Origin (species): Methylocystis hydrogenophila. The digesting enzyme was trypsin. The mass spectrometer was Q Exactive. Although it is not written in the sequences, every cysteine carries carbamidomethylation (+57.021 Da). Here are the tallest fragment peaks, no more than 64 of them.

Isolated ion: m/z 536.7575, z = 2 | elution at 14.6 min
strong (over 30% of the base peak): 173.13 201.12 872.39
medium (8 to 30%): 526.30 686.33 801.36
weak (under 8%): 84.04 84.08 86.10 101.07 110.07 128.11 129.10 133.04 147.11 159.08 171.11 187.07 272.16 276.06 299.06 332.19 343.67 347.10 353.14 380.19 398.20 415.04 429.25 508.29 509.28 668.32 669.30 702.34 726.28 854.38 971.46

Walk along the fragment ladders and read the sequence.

For the precursor at m/z 536.7575 in charge state 2+, the neutral mass is 1071.500 Da.

y series, C-terminal end first, starting from the mass of water plus a proton (19.018):
y1 147.11: +128.09 = K
y3 332.19: +185.08 = possibly A + N, or G + Q
y4 429.25: +97.06 = P
y5 526.30: +97.05 = P
y6 686.33: +160.03 = C(+57.02)
y7 801.36: +115.03 = D
y8 872.39: +71.03 = A
y9 971.46: +99.07 = V
Subtracting the last y ion from MH+: 101.05 = T

Here is the b series, read from the N-terminus and starting from a proton (1.007):
b2 201.12: +200.11 = possibly L/I + S, or T + V
b3 272.16: +71.04 = A

These singly charged ions give only part of the sequence: TVADCPP{185.08}K.

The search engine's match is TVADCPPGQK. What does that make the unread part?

The gap of 185.08 is GQ, calculated 185.080.
The peptide's calculated mass is 1071.502 Da.

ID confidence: 99%
Fragment annotation:
84.04: imm(Q-NH3)
84.08: imm(K-NH3)
101.07: imm(Q)
129.10: y1-H2O
133.04: imm(C(cam))
147.11: y1
159.08: int AD-CO
171.11: int VA
173.13: a2
187.07: int AD
201.12: b2
272.16: b3
276.06: int DC
332.19: y3
343.67: y6++
347.10: int ADC
380.19: int PPGQ
429.25: y4
526.30: y5
669.30: y6-NH3
686.33: y6
801.36: y7
854.38: y8-H2O
872.39: y8
971.46: y9